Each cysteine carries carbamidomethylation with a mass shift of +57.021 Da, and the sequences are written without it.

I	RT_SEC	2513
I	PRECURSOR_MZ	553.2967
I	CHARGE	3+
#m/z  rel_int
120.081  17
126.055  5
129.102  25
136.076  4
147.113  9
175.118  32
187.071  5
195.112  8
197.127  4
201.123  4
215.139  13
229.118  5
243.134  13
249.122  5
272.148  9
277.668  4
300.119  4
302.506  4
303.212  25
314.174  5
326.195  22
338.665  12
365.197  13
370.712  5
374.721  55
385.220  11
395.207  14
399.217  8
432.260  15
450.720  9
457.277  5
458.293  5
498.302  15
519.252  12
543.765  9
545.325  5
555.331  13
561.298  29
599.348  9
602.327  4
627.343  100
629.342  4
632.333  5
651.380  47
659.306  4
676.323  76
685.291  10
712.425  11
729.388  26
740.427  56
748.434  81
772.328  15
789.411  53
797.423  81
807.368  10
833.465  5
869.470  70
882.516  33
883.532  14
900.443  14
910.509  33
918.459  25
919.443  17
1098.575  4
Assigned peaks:
* 175.12 = y1
* 303.21 = y2
* 432.26 = y3
* 561.30 = y4
* 676.32 = y5
* 338.67 = y5++
* 789.41 = y6
* 395.21 = y6++
* 918.46 = y7
* 385.22 = b3
* 498.30 = b4
* 627.34 = b5
* 314.17 = b5++
* 740.43 = b6
* 370.71 = b6++
* 869.47 = b7
* 272.15 = y4-H2O++
* 659.31 = y5-NH3
* 900.44 = y7-H2O
* 450.72 = y7-H2O++
* 599.35 = a5
* 201.12 = int(DL-CO)
* 215.14 = int(LE-CO)
* 229.12 = int(DL)
* 243.13 = int(LE)
Interpretation: IRDLELELDEEKR (prob. 0.99)
Modifications: none | Mass error: +0.0 ppm | Matched intensity: 49% | Cleavages seen: 10 of 12 | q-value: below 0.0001 | Protein: Paramyosin (100114679, A0A7M7H8N9) | Residues: 748-760
Probable second peptide in the scan: QRPSTGIGLPPPPGGVK, charge 3, m/z 553.32; its peaks: y1 147.11, y5 457.28, y7 651.38, y8 748.43, b8 797.42, b9 910.51

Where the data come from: Species: Nasonia vitripennis. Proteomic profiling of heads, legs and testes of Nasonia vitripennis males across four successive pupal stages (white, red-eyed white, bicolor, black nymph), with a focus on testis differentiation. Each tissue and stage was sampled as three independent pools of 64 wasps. Protease: trypsin. These spectra were measured on Q Exactive HF.